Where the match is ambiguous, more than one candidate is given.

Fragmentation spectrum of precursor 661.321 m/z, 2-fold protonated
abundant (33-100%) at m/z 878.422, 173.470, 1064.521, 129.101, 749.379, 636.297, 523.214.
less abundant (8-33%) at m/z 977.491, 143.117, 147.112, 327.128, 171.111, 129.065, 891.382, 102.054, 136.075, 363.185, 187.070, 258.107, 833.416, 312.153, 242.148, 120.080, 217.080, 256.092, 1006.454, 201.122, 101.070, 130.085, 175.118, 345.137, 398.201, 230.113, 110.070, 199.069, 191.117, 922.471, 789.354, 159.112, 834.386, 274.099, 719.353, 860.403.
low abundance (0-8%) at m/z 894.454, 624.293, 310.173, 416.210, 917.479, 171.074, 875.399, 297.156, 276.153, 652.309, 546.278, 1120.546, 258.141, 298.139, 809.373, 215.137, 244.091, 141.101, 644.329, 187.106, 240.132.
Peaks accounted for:
147.11: y1
276.15: y2
363.19: y3
523.21: y4
636.30: y5
749.38: y6
878.42: y7
977.49: y8
1064.52: y9
129.07: b2
258.11: b3
345.14: b4
129.10: y1-H2O
130.09: y1-NH3
258.14: y2-H2O
327.13: b4-H2O
101.07: a2
230.11: a3
652.31: precursor-H2O++
159.11: int SV-CO
187.07: int GE
187.11: int SV
199.07: int ES-H2O
217.08: int ES
256.09: int GES-H2O
274.10: int GES
102.05: imm E
Peptide call: AGESVEIIC[+57.0215]SEK
Confidence: 99%
Calculated monoisotopic mass: 1320.6231 Da
Intensity explained: 58%
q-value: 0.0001
Taxon: Labeo rohita
Measured neutral mass: 1320.627 Da
Order not fixed by the main ion series: A1-G2

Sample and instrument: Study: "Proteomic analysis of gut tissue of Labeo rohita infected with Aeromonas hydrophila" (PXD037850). Biological source: Labeo rohita. Experimental condition: material: intestine tissue; treatment: vehicle (PBS injection); time: 48 hours post infection. Digest: trypsin. Instrument used: Orbitrap Fusion. Fragmentation used: HCD.